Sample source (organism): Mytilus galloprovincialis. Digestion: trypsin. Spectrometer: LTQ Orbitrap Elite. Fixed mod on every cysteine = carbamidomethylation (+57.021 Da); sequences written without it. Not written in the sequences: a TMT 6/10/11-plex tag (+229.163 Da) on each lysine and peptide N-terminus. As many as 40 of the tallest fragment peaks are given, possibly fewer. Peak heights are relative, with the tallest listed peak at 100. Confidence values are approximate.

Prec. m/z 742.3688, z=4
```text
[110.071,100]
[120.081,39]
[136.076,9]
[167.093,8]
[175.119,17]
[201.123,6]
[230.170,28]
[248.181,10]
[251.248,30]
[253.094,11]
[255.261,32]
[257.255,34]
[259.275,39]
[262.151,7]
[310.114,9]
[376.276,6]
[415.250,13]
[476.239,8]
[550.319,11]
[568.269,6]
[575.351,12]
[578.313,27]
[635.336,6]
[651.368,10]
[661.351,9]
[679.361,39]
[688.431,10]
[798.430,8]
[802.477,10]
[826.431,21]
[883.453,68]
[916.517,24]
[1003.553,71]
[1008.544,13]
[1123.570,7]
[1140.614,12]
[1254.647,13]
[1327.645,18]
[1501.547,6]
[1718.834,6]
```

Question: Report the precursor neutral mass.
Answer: (m/z − 1.00728) × 4 = 2965.446 Da.

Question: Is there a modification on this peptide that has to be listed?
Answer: No, there is none to report.

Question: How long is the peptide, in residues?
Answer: Peptide length = 25 residues.

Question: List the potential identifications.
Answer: GAGYTFGHDISETFNHSNNLTLVSR, 0.99

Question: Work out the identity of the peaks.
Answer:
imm H 110.071
y9 1003.553
b7 883.453
imm F 120.081
b5 679.361
cleaved tag 230.170
b4 578.313
y8 916.517
b6 826.431
y1 175.119
y11 1254.647
b3 415.250
y5 575.351
y10 1140.614
a4 550.319
internal HD 253.094
y7 802.477
y6 688.431
a5 651.368
b5-18 661.351
internal GHD 310.114
imm Y 136.076
a6 798.430
y2 262.151
y10-17 1123.570
b9(2+) 568.269
y15 1718.834
internal IS 201.123

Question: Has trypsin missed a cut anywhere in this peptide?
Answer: Zero missed sites.